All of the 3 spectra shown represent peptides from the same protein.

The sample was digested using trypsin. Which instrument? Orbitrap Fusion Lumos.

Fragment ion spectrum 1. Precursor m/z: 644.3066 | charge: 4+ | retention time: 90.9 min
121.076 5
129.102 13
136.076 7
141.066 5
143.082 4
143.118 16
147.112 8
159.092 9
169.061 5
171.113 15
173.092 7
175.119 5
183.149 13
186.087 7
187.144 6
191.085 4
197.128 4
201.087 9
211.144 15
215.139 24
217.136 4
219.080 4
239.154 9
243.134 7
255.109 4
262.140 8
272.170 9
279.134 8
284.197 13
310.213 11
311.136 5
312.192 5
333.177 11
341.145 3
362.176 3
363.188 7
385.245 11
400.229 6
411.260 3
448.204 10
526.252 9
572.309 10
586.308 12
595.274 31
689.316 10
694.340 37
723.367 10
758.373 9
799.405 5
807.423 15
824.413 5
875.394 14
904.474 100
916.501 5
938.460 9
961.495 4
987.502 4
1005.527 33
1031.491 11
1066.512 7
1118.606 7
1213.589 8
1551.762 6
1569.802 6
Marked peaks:
- y1 +R, 175.119
- y2 +P, 272.170
- y3 +Q, 400.229
- y4 +W, 586.308
- y5 +H, 723.367
- y6 +T, 824.413
- y7 +N, 938.460
- y8 +Q, 1066.512
- y9 +F, 1213.589
- y12 +KDL, 1569.802
- b2 +AN, 186.087
- y12-18, 1551.762
- b2-17, 169.061
- b3-18, 255.109
- Imm-W, 159.092
Leading candidate: ANSMLEETEKDLFQNTHWQPR (0.99)
Probable second peptide in the scan: GLITPIVFDADK/2 at m/z 644.86, with y1 147.112, b2 171.113, y2 262.140, b3 284.197, y3 333.177, b4 385.245, y4 448.204, y5 595.274, y6 694.340, y7 807.423, y8 904.474, y9 1005.527, y10 1118.606

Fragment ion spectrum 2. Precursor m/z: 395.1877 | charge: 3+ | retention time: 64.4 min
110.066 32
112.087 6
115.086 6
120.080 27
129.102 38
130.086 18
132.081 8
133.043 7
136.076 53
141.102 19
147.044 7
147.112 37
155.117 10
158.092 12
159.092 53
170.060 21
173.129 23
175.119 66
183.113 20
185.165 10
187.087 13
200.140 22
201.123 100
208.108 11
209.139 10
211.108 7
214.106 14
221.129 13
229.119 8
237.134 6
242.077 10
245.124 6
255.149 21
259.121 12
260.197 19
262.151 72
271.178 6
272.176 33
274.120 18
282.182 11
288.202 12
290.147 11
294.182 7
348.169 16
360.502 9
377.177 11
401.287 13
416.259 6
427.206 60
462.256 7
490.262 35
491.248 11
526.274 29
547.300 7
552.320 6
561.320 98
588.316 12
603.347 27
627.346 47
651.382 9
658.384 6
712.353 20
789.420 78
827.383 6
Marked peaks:
- y1 +R, 175.119
- y2 +D, 290.147
- y3 +H, 427.206
- y3^2, 214.106
- y4 +V, 526.274
- y5 +W, 712.353
- y6 +D, 827.383
- y1-17, 158.092
- y5-17^2, 348.169
- b2-17, 211.108
- a2, 200.140
- Imm-R-17, 112.087
- Imm-W, 159.092
Leading candidate: NLEDWVHDR (0.99)

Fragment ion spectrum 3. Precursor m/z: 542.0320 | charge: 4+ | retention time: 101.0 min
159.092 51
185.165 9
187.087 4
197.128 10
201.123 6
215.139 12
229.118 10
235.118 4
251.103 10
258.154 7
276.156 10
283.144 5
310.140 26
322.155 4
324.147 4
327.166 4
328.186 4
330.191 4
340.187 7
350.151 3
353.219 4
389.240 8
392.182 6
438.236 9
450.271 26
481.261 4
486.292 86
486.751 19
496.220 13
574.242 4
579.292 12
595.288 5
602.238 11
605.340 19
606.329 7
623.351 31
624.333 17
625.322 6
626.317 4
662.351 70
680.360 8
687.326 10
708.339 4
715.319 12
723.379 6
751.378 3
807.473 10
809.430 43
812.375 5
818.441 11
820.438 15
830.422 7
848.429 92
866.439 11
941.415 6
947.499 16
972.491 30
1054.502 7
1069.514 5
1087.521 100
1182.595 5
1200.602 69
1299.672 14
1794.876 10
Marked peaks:
- y2 +EK, 276.156
- y3 +L, 389.240
- y4 +P, 486.292
- y5 +H, 623.351
- y6 +W, 809.430
- y7 +Y, 972.491
- y7^2, 486.751
- y8 +D, 1087.521
- y9 +L, 1200.602
- y10 +V, 1299.672
- y14, 1794.876
- b6, 680.360
- b7 +W, 866.439
- y5-18, 605.340
- y5-17, 606.329
- y8-18, 1069.514
- y9-18, 1182.595
- b3-18, 353.219
- b4-18, 450.271
- b6-18, 662.351
- b7-18, 848.429
- b8-18, 947.499
- a2, 215.139
- internal-LD-28, 201.123
- internal-LD, 229.118
- internal-HP, 235.118
- internal-PPD, 310.140
- internal-YW-28, 322.155
- internal-WH, 324.147
- internal-VLD, 328.186
- internal-PLE, 340.187
- internal-YW, 350.151
- internal-LDY, 392.182
- internal-KPPD, 438.236
- internal-PPDW, 496.220
- internal-PPDWV, 595.288
- internal-DYWH, 602.238
- Imm-W, 159.092
Leading candidate: EIKPPDWVLDYWHPLEK (0.99)

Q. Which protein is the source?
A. NADH dehydrogenase [ubiquinone] 1 beta subcomplex subunit 9 (g.20519, A0A1B6FYR4, Cuerna arida).

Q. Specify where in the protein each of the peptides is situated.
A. NLEDWVHDR (26-34), ANSMLEETEKDLFQNTHWQPR (60-80), EIKPPDWVLDYWHPLEK (94-110).

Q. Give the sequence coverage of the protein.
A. The protein has 145 residues and they cover 47 of them (32%).